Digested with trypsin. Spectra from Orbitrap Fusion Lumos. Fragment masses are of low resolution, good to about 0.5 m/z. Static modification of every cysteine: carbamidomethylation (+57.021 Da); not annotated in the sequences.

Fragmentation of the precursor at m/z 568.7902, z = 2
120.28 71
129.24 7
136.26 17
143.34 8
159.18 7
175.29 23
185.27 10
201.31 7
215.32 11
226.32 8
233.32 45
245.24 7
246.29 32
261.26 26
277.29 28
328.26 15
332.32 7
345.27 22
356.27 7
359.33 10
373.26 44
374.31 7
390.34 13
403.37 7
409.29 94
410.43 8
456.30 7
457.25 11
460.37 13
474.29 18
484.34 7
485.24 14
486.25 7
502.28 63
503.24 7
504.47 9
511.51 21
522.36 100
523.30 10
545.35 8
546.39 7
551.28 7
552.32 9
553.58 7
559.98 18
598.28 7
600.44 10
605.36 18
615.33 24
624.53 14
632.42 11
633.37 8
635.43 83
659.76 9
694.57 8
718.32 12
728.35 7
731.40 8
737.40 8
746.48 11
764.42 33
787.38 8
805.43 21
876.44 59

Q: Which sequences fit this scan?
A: [-17.0265]-QNFELLYAR - very strong

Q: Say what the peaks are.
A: 120.28 immonium F, 136.26 immonium Y, 175.29 y1, 246.29 y2, 345.27 a3, 356.27 b3-NH3, 373.26 b3, 374.31 b3 isotope, 409.29 y3, 410.43 y3 isotope, 456.30 y7^2, 474.29 a4, 484.34 b4-H2O, 485.24 b4-NH3, 502.28 b4, 503.24 b4 isotope, 522.36 y4, 523.30 y4 isotope, 559.98 precursor-H2O^2, 598.28 b5-NH3, 615.33 b5, 635.43 y5, 728.35 b6, 746.48 y6-H2O, 764.42 y6

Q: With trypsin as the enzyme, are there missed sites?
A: Count: 0.

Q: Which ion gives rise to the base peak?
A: Ion: y4. m/z: 522.36. Corresponds to the last 4 residues (LYAR), charge 1+.